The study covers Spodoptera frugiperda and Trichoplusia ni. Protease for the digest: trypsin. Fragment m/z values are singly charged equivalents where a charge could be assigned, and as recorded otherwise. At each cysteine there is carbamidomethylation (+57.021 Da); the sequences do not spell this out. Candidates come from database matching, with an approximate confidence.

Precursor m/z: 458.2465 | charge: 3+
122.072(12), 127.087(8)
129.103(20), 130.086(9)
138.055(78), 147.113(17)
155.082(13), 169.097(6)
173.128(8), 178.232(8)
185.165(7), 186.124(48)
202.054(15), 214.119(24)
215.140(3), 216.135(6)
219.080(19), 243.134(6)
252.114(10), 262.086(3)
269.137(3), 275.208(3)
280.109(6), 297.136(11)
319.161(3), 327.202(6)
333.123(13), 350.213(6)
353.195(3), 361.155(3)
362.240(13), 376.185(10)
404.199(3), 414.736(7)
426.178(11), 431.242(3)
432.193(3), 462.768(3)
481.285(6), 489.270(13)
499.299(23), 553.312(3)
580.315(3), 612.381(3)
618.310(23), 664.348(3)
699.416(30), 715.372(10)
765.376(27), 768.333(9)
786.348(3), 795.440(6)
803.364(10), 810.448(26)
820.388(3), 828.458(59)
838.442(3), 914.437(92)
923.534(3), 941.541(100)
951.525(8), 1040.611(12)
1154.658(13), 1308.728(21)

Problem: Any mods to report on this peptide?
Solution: Yes, list oxidation on M2.

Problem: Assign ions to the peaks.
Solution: 129.103 -> y_1-H2O | 130.086 -> y_1-NH3 | 147.113 -> y_1 | 155.082 -> b_2-CH4SO | 219.080 -> b_2 | 275.208 -> y_2 | 327.202 -> int(NVI) | 333.123 -> b_3 | 350.213 -> y_6++ | 353.195 -> int(HSK) | 361.155 -> int(M(ox)NV) | 362.240 -> y_3 | 404.199 -> a_4 | 414.736 -> y_7++ | 432.193 -> b_4 | 481.285 -> y_4-H2O | 499.299 -> y_4 | 612.381 -> y_5 | 699.416 -> y_6 | 810.448 -> y_7-H2O | 828.458 -> y_7 | 923.534 -> y_8-H2O | 941.541 -> y_8 | 1040.611 -> y_9 | 1154.658 -> y_10

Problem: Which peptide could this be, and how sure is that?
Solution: AM(ox)NVIESLHSKK
ID confidence: 0.99

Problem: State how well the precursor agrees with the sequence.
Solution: The calculated m/z comes out at 458.2466, for an error of -0.3 ppm.

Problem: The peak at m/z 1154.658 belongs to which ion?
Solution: m/z 1154.658 is labelled y_10, which refers to the last 10 residues (NVIESLHSKK), charge 1+.